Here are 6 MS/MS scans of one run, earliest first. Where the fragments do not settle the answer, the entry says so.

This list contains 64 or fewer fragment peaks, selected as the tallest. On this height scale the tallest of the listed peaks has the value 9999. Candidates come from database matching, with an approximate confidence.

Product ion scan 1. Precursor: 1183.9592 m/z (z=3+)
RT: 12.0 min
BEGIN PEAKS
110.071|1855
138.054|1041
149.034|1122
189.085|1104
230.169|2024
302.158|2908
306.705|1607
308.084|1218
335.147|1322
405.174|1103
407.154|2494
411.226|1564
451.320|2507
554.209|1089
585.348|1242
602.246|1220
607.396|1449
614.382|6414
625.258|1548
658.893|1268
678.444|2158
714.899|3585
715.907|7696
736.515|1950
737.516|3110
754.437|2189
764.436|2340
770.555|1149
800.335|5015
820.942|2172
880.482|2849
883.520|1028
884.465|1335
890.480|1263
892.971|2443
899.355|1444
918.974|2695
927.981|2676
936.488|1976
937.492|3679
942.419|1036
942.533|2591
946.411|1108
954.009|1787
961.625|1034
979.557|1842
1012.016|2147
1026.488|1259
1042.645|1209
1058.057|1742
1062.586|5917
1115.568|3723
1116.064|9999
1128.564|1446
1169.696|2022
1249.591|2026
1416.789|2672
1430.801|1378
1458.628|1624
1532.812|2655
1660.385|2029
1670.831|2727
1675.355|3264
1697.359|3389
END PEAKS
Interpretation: [TMTpro]-K[TMTpro]PGMFFNPEESELDLTYGN[Deamidated]RYK[TMTpro] picked at isotope +1
Estimated confidence: fairly confident
Ions assigned:
BEGIN PEAKS
110.071|1855 "none"
138.054|1041 "none"
149.034|1122 "none"
189.085|1104 "none"
230.169|2024 "none"
302.158|2908 "none"
306.705|1607 "none"
308.084|1218 "none"
335.147|1322 "none"
405.174|1103 "none"
407.154|2494 "none"
411.226|1564 "none"
451.320|2507 "y1"
554.209|1089 "none"
585.348|1242 "b5^2"
602.246|1220 "none"
607.396|1449 "none"
614.382|6414 "y2"
625.258|1548 "none"
658.893|1268 "b6^2"
678.444|2158 "none"
714.899|3585 "none"
715.907|7696 "b7^2"
736.515|1950 "none"
737.516|3110 "b1"
754.437|2189 "none"
764.436|2340 "b8^2"
770.555|1149 "none"
800.335|5015 "none"
820.942|2172 "none"
880.482|2849 "none"
883.520|1028 "none"
884.465|1335 "b10-H2O^2"
890.480|1263 "none"
892.971|2443 "none"
899.355|1444 "none"
918.974|2695 "none"
927.981|2676 "b11-H2O^2"
936.488|1976 "none"
937.492|3679 "none"
942.419|1036 "none"
942.533|2591 "y5"
946.411|1108 "none"
954.009|1787 "none"
961.625|1034 "none"
979.557|1842 "none"
1012.016|2147 "none"
1026.488|1259 "none"
1042.645|1209 "none"
1058.057|1742 "b13^2"
1062.586|5917 "none"
1115.568|3723 "b14^2"
1116.064|9999 "b14^2 isotope"
1128.564|1446 "none"
1169.696|2022 "b5"
1249.591|2026 "none"
1416.789|2672 "none"
1430.801|1378 "b7"
1458.628|1624 "none"
1532.812|2655 "none"
1660.385|2029 "none"
1670.831|2727 "none"
1675.355|3264 "none"
1697.359|3389 "none"
END PEAKS

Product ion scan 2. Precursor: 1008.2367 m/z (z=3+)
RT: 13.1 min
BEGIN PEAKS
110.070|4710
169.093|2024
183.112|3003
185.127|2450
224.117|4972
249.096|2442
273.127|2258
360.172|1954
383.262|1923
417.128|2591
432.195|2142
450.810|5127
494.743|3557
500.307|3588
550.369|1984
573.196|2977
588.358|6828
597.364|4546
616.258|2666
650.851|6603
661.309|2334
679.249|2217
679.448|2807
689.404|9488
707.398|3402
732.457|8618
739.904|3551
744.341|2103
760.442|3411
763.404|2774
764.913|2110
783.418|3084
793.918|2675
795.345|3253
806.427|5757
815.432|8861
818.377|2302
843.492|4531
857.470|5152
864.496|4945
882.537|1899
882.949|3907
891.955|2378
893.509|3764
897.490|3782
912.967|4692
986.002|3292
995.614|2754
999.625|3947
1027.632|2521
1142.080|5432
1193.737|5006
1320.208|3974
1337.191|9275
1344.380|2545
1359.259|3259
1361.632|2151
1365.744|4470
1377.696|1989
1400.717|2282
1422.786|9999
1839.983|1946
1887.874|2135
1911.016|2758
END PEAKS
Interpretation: [TMTpro]-K[TMTpro]FN[Deamidated]GEDIDTISPTLGFNIK[TMTpro]
Estimated confidence: fairly confident
Ions assigned:
BEGIN PEAKS
110.070|4710 "none"
169.093|2024 "none"
183.112|3003 "none"
185.127|2450 "none"
224.117|4972 "none"
249.096|2442 "none"
273.127|2258 "none"
360.172|1954 "none"
383.262|1923 "none"
417.128|2591 "int(N[Deamidated]GED)"
432.195|2142 "none"
450.810|5127 "none"
494.743|3557 "none"
500.307|3588 "b3^2"
550.369|1984 "none"
573.196|2977 "none"
588.358|6828 "y8-H2O^2"
597.364|4546 "y8^2"
616.258|2666 "none"
650.851|6603 "b6^2"
661.309|2334 "none"
679.249|2217 "none"
679.448|2807 "none"
689.404|9488 "none"
707.398|3402 "b7^2"
732.457|8618 "none"
739.904|3551 "none"
744.341|2103 "none"
760.442|3411 "none"
763.404|2774 "none"
764.913|2110 "b8^2"
783.418|3084 "none"
793.918|2675 "none"
795.345|3253 "none"
806.427|5757 "b9-H2O^2"
815.432|8861 "b9^2"
818.377|2302 "none"
843.492|4531 "none"
857.470|5152 "none"
864.496|4945 "none"
882.537|1899 "y5"
882.949|3907 "none"
891.955|2378 "none"
893.509|3764 "none"
897.490|3782 "none"
912.967|4692 "none"
986.002|3292 "none"
995.614|2754 "y6"
999.625|3947 "b3"
1027.632|2521 "none"
1142.080|5432 "none"
1193.737|5006 "y8"
1320.208|3974 "none"
1337.191|9275 "none"
1344.380|2545 "none"
1359.259|3259 "none"
1361.632|2151 "none"
1365.744|4470 "none"
1377.696|1989 "none"
1400.717|2282 "none"
1422.786|9999 "none"
1839.983|1946 "none"
1887.874|2135 "none"
1911.016|2758 "none"
END PEAKS

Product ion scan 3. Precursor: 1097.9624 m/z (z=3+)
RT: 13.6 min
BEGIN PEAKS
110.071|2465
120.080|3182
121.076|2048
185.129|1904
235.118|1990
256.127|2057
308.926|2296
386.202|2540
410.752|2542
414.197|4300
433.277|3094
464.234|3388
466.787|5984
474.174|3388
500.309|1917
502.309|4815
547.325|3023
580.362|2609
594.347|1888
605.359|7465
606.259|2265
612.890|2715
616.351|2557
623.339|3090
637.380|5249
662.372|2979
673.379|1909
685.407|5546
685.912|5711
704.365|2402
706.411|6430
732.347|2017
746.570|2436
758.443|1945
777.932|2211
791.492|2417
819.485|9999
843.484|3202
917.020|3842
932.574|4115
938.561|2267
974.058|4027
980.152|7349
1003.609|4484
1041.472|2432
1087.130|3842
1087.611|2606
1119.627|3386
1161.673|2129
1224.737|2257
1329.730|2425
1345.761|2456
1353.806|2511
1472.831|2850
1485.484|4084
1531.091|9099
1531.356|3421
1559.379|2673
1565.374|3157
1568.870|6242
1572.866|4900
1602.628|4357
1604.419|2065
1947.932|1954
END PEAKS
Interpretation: [TMTpro]-QATTIIADNIIFLSDQTK[TMTpro]EK[TMTpro]E picked at isotope +1
Estimated confidence: confident
Ions assigned:
BEGIN PEAKS
110.071|2465 "none"
120.080|3182 "immonium F"
121.076|2048 "none"
185.129|1904 "none"
235.118|1990 "none"
256.127|2057 "none"
308.926|2296 "none"
386.202|2540 "none"
410.752|2542 "none"
414.197|4300 "int(IADN)"
433.277|3094 "b1"
464.234|3388 "none"
466.787|5984 "none"
474.174|3388 "none"
500.309|1917 "none"
502.309|4815 "none"
547.325|3023 "none"
580.362|2609 "y2"
594.347|1888 "none"
605.359|7465 "b3"
606.259|2265 "none"
612.890|2715 "none"
616.351|2557 "none"
623.339|3090 "none"
637.380|5249 "none"
662.372|2979 "none"
673.379|1909 "none"
685.407|5546 "none"
685.912|5711 "y6^2"
704.365|2402 "none"
706.411|6430 "b4"
732.347|2017 "none"
746.570|2436 "none"
758.443|1945 "none"
777.932|2211 "y8-H2O^2"
791.492|2417 "a5"
819.485|9999 "b5"
843.484|3202 "y9^2"
917.020|3842 "y10^2"
932.574|4115 "b6"
938.561|2267 "none"
974.058|4027 "none"
980.152|7349 "none"
1003.609|4484 "b7"
1041.472|2432 "none"
1087.130|3842 "y13^2"
1087.611|2606 "none"
1119.627|3386 "none"
1161.673|2129 "none"
1224.737|2257 "y5-H2O"
1329.730|2425 "none"
1345.761|2456 "b10"
1353.806|2511 "y6-NH3"
1472.831|2850 "none"
1485.484|4084 "none"
1531.091|9099 "none"
1531.356|3421 "none"
1559.379|2673 "none"
1565.374|3157 "none"
1568.870|6242 "none"
1572.866|4900 "y8"
1602.628|4357 "none"
1604.419|2065 "none"
1947.932|1954 "none"
END PEAKS

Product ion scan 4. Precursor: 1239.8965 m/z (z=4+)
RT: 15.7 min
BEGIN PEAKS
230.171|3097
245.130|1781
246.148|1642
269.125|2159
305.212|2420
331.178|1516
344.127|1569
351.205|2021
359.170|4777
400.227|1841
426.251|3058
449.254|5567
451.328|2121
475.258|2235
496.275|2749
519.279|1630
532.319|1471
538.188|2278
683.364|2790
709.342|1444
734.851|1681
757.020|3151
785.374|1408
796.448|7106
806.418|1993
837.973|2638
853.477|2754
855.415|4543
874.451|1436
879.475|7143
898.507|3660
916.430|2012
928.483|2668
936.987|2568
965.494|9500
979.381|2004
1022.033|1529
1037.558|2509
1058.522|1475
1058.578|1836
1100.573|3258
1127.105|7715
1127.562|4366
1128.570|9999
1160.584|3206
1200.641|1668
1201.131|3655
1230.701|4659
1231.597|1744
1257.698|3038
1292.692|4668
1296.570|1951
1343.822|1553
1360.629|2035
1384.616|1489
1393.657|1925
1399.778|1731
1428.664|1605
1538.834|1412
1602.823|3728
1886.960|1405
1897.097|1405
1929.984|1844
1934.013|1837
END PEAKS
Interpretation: [TMTpro]-SGAYITC[Carbamidomethyl]APFNPAATESIATNIFPLLGDPTSEN[Deamidated]K[TMTpro]TDEK[TMTpro] picked at isotope +2
Estimated confidence: tentative
Ions assigned:
BEGIN PEAKS
230.171|3097 "none"
245.130|1781 "none"
246.148|1642 "none"
269.125|2159 "none"
305.212|2420 "tag ion"
331.178|1516 "none"
344.127|1569 "none"
351.205|2021 "none"
359.170|4777 "int(PFN)"
400.227|1841 "none"
426.251|3058 "none"
449.254|5567 "none"
451.328|2121 "none"
475.258|2235 "none"
496.275|2749 "int(PLLGD)"
519.279|1630 "none"
532.319|1471 "none"
538.188|2278 "none"
683.364|2790 "b4"
709.342|1444 "none"
734.851|1681 "none"
757.020|3151 "none"
785.374|1408 "none"
796.448|7106 "b5"
806.418|1993 "none"
837.973|2638 "none"
853.477|2754 "none"
855.415|4543 "none"
874.451|1436 "none"
879.475|7143 "y10^2"
898.507|3660 "none"
916.430|2012 "none"
928.483|2668 "y11-NH3^2"
936.987|2568 "y11^2"
965.494|9500 "y12^2"
979.381|2004 "none"
1022.033|1529 "y13^2"
1037.558|2509 "none"
1058.522|1475 "none"
1058.578|1836 "none"
1100.573|3258 "a8"
1127.105|7715 "y15^2"
1127.562|4366 "none"
1128.570|9999 "b8"
1160.584|3206 "none"
1200.641|1668 "y16^2"
1201.131|3655 "none"
1230.701|4659 "none"
1231.597|1744 "none"
1257.698|3038 "none"
1292.692|4668 "none"
1296.570|1951 "none"
1343.822|1553 "none"
1360.629|2035 "none"
1384.616|1489 "none"
1393.657|1925 "none"
1399.778|1731 "none"
1428.664|1605 "none"
1538.834|1412 "none"
1602.823|3728 "none"
1886.960|1405 "none"
1897.097|1405 "none"
1929.984|1844 "y12"
1934.013|1837 "none"
END PEAKS

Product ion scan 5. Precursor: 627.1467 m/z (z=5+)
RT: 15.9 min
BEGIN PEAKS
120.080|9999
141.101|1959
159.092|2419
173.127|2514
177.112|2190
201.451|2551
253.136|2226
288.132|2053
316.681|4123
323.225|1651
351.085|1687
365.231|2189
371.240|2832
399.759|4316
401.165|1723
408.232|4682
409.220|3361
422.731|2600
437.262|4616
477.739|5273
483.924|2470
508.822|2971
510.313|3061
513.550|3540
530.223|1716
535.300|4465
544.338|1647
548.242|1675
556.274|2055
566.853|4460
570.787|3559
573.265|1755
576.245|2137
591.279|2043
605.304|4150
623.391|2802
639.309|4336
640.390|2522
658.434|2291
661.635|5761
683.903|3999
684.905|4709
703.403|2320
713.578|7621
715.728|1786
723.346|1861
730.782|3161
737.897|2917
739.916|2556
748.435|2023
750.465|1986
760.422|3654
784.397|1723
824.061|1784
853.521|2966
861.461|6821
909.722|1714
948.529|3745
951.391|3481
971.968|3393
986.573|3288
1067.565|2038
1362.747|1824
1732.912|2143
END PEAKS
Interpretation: [TMTpro]-TEPATGFIDGDLIESFLDISRPK[TMTpro] picked at isotope +2
Estimated confidence: fairly confident
Ions assigned:
BEGIN PEAKS
120.080|9999 "immonium F"
141.101|1959 "none"
159.092|2419 "none"
173.127|2514 "none"
177.112|2190 "none"
201.451|2551 "none"
253.136|2226 "none"
288.132|2053 "none"
316.681|4123 "none"
323.225|1651 "none"
351.085|1687 "none"
365.231|2189 "none"
371.240|2832 "none"
399.759|4316 "none"
401.165|1723 "int(IDGD)"
408.232|4682 "none"
409.220|3361 "none"
422.731|2600 "none"
437.262|4616 "none"
477.739|5273 "none"
483.924|2470 "none"
508.822|2971 "none"
510.313|3061 "y6^2"
513.550|3540 "none"
530.223|1716 "none"
535.300|4465 "b2"
544.338|1647 "none"
548.242|1675 "none"
556.274|2055 "none"
566.853|4460 "y7^2"
570.787|3559 "none"
573.265|1755 "none"
576.245|2137 "none"
591.279|2043 "none"
605.304|4150 "none"
623.391|2802 "none"
639.309|4336 "none"
640.390|2522 "y8^2"
658.434|2291 "none"
661.635|5761 "none"
683.903|3999 "y9^2"
684.905|4709 "none"
703.403|2320 "b4"
713.578|7621 "none"
715.728|1786 "none"
723.346|1861 "none"
730.782|3161 "none"
737.897|2917 "none"
739.916|2556 "y10-NH3^2"
748.435|2023 "y10^2"
750.465|1986 "none"
760.422|3654 "none"
784.397|1723 "none"
824.061|1784 "none"
853.521|2966 "none"
861.461|6821 "b6"
909.722|1714 "none"
948.529|3745 "none"
951.391|3481 "none"
971.968|3393 "none"
986.573|3288 "none"
1067.565|2038 "none"
1362.747|1824 "y22^2"
1732.912|2143 "none"
END PEAKS

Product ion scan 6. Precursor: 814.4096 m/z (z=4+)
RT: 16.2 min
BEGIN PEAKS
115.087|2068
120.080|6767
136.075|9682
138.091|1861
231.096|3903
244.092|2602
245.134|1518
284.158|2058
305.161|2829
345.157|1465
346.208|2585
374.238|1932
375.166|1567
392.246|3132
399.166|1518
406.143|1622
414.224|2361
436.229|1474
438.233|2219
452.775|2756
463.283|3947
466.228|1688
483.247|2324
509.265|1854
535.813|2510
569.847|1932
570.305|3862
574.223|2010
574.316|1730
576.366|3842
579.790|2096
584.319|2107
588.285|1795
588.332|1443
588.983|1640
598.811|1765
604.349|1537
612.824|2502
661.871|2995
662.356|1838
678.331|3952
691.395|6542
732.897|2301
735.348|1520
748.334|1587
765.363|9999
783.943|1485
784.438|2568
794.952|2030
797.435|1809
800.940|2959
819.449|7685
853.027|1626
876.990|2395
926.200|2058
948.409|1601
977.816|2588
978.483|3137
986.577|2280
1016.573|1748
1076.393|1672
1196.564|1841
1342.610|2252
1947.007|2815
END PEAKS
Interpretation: [TMTpro]-SALDQ[Deamidated]YRAGTLSITEFADMLSGNAGGFR picked at isotope +1
Estimated confidence: tentative
Other candidates: [TMTpro]-SALDQYRAGTLSITEFADMLSGNAGGFR picked at isotope +2 (doubtful)
Ions assigned for the leading candidate:
BEGIN PEAKS
115.087|2068 "none"
120.080|6767 "immonium F"
136.075|9682 "immonium Y"
138.091|1861 "none"
231.096|3903 "none"
244.092|2602 "none"
245.134|1518 "none"
284.158|2058 "none"
305.161|2829 "y2-NH3"
345.157|1465 "none"
346.208|2585 "none"
374.238|1932 "none"
375.166|1567 "none"
392.246|3132 "b1"
399.166|1518 "none"
406.143|1622 "none"
414.224|2361 "none"
436.229|1474 "y4"
438.233|2219 "none"
452.775|2756 "none"
463.283|3947 "b2"
466.228|1688 "none"
483.247|2324 "none"
509.265|1854 "none"
535.813|2510 "none"
569.847|1932 "none"
570.305|3862 "b7^2"
574.223|2010 "none"
574.316|1730 "none"
576.366|3842 "b3"
579.790|2096 "none"
584.319|2107 "none"
588.285|1795 "none"
588.332|1443 "none"
588.983|1640 "none"
598.811|1765 "none"
604.349|1537 "none"
612.824|2502 "none"
661.871|2995 "none"
662.356|1838 "none"
678.331|3952 "y7"
691.395|6542 "b4"
732.897|2301 "none"
735.348|1520 "none"
748.334|1587 "y8-NH3"
765.363|9999 "y8"
783.943|1485 "none"
784.438|2568 "none"
794.952|2030 "none"
797.435|1809 "none"
800.940|2959 "none"
819.449|7685 "none"
853.027|1626 "none"
876.990|2395 "none"
926.200|2058 "none"
948.409|1601 "none"
977.816|2588 "none"
978.483|3137 "none"
986.577|2280 "none"
1016.573|1748 "none"
1076.393|1672 "none"
1196.564|1841 "none"
1342.610|2252 "y13"
1947.007|2815 "none"
END PEAKS

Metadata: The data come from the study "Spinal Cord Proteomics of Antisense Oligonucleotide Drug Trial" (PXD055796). Taxonomy: Homo sapiens. Recorded for this sample: run type: fraction series; material: spinal cord tissue; extract: high-pH reversed-phase peptide fraction; fraction: 05. Protease used: trypsin. The spectra come from Orbitrap Astral, and fragmentation was by HCD.